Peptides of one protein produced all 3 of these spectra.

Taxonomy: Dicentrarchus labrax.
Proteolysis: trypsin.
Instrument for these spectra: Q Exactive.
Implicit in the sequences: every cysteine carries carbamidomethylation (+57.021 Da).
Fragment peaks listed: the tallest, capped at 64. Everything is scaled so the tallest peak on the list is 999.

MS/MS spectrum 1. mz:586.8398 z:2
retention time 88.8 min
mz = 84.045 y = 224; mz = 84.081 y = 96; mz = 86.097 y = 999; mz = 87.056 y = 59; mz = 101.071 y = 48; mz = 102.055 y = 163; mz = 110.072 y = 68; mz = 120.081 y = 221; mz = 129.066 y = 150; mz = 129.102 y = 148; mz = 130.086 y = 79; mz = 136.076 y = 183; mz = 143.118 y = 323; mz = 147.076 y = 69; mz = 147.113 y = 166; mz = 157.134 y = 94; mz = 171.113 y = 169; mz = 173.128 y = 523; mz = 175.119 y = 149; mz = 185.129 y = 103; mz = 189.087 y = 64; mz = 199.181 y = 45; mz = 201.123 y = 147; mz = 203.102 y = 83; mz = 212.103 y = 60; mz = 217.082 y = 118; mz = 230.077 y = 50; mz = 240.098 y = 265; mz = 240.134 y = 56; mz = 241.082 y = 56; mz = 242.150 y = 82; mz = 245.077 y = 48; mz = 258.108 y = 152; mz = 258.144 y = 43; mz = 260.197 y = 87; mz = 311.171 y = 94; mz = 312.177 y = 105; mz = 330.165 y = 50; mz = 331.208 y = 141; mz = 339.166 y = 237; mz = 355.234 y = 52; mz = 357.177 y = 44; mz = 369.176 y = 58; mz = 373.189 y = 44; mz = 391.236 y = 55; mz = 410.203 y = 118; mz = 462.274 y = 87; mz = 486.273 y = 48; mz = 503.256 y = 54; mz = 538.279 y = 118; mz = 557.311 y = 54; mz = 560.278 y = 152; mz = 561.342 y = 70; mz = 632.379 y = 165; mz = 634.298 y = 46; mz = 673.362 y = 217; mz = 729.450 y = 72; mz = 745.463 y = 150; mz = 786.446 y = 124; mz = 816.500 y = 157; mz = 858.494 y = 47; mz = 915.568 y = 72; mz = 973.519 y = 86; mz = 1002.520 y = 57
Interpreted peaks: {"y1 +K": 147.113, "y2 +I": 260.197, "y3 +M": 391.236, "y4 +A": 462.274, "y5 +V": 561.342, "y6 +A": 632.379, "y7 +L": 745.463, "y8 +A": 816.500, "y9 +V": 915.568, "b2 +EQ": 258.108, "b3 +V": 357.177, "y1-H2O": 129.102, "y1-NH3": 130.086, "b2-H2O": 240.098, "b2-NH3": 241.082, "b3-H2O": 339.166, "b4-H2O": 410.203, "a1": 102.055, "AVA internal": 242.150, "VALA internal": 355.234, "AVAM internal": 373.189, "imm(E-H2O)": 84.045, "imm(K-NH3)": 84.081, "imm(L/I)": 86.097, "imm(Q)": 101.071}
Peptide candidates:
1. EQVALAVAMIK	very high

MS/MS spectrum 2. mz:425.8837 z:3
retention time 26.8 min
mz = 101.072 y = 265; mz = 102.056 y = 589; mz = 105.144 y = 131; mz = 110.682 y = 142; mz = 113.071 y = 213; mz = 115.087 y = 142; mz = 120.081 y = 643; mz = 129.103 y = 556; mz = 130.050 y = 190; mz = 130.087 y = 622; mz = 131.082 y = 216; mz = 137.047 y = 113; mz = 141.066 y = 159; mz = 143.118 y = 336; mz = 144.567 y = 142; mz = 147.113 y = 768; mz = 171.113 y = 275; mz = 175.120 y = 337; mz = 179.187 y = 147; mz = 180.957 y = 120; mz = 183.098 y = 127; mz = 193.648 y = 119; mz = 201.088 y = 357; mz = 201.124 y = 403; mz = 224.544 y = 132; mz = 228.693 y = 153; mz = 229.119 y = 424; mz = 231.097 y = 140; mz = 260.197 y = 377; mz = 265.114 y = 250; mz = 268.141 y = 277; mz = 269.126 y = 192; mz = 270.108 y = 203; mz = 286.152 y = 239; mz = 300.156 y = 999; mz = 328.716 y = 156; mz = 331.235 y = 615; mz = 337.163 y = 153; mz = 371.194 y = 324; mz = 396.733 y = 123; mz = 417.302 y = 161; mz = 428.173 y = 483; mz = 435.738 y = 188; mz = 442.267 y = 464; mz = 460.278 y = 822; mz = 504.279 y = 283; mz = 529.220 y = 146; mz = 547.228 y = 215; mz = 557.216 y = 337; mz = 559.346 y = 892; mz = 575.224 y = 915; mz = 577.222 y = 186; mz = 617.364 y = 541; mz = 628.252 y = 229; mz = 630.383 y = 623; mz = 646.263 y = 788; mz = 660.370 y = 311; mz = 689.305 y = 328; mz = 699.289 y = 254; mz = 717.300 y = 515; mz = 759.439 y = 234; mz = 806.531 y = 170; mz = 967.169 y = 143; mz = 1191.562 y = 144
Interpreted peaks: {"y1 +K": 147.113, "y2 +L": 260.197, "y3 +A": 331.235, "y4 +E": 460.278, "y5 +V": 559.346, "y6 +A": 630.383, "b2 +ER": 286.152, "b4 +CE": 575.224, "b5 +A": 646.263, "b6 +A": 717.300, "y1-H2O": 129.103, "y1-NH3": 130.087, "y4-H2O": 442.267, "b2-H2O": 268.141, "b2-NH3": 269.126, "b3-H2O": 428.173, "b4-H2O": 557.216, "b5-H2O": 628.252, "b6-H2O": 699.289, "a1": 102.056, "a4": 547.228, "a6": 689.305, "AV-CO internal": 143.118, "AV internal": 171.113, "EA internal": 201.088, "VE-CO internal": 201.124, "VE internal": 229.119, "AVE internal": 300.156, "EAAV internal": 371.194}
Peptide candidates:
1. ERCEAAVEALK	very high

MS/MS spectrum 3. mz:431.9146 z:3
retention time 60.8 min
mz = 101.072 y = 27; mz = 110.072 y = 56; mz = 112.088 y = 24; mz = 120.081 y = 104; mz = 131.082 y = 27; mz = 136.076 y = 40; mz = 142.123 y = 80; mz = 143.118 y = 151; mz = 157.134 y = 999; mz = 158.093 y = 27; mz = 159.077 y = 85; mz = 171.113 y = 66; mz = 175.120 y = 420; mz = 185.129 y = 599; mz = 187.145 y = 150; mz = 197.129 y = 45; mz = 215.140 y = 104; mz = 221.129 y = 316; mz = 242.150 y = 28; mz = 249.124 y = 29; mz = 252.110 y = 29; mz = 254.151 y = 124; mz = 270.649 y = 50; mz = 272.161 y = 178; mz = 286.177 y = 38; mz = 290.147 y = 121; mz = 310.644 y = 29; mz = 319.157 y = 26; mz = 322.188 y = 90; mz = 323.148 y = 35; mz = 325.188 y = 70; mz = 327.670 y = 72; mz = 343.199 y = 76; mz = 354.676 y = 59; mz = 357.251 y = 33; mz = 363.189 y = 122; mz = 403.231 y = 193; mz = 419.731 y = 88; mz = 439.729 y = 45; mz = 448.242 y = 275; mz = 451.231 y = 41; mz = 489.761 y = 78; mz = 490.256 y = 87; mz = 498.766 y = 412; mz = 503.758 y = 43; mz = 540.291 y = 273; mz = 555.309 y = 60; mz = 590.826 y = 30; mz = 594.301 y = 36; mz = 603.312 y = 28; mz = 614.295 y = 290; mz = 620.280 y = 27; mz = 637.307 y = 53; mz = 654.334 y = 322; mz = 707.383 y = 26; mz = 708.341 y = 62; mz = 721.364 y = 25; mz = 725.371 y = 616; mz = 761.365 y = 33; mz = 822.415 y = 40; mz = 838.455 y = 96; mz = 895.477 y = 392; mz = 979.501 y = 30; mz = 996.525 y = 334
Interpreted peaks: {"y1 +R": 175.120, "y2 +D": 290.147, "y3 +L": 403.231, "y4 +H": 540.291, "y4²⁺": 270.649, "y5 +N": 654.334, "y5²⁺": 327.670, "y6 +A": 725.371, "y6²⁺": 363.189, "y7 +L": 838.455, "y7²⁺": 419.731, "y8 +G": 895.477, "y8²⁺": 448.242, "y9 +T": 996.525, "y9²⁺": 498.766, "y10²⁺ +I": 555.309, "y11²⁺ +A": 590.826, "b2 +IA": 185.129, "y1-NH3": 158.093, "y5-NH3": 637.307, "y5-NH3²⁺": 319.157, "y6-NH3": 708.341, "y6-NH3²⁺": 354.676, "y8-NH3²⁺": 439.729, "y9-NH3": 979.501, "y9-H2O²⁺": 489.761, "y9-NH3²⁺": 490.256, "a2": 157.134, "TG-CO internal": 131.082, "GL-CO internal": 143.118, "TG internal": 159.077, "GL internal": 171.113, "IT-CO internal": 187.145, "IT-H2O internal": 197.129, "IT internal": 215.140, "GLA internal": 242.150, "NH internal": 252.110, "ITG-H2O internal": 254.151, "ITG internal": 272.161, "AIT internal": 286.177, "ANH internal": 323.148, "AITG internal": 343.199, "imm(H)": 110.072, "imm(R-NH3)": 112.088}
Peptide candidates:
1. IAITGLANHLDR	very high

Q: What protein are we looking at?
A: Vigilin (hdlbpa, A0A8C4IMB9).

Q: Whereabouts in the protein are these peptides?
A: EQVALAVAMIK (273-283), ERCEAAVEALK (955-965), IAITGLANHLDR (1015-1026).

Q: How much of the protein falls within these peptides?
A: The sequence coverage is 34 of 1280 residues, equal to 3%.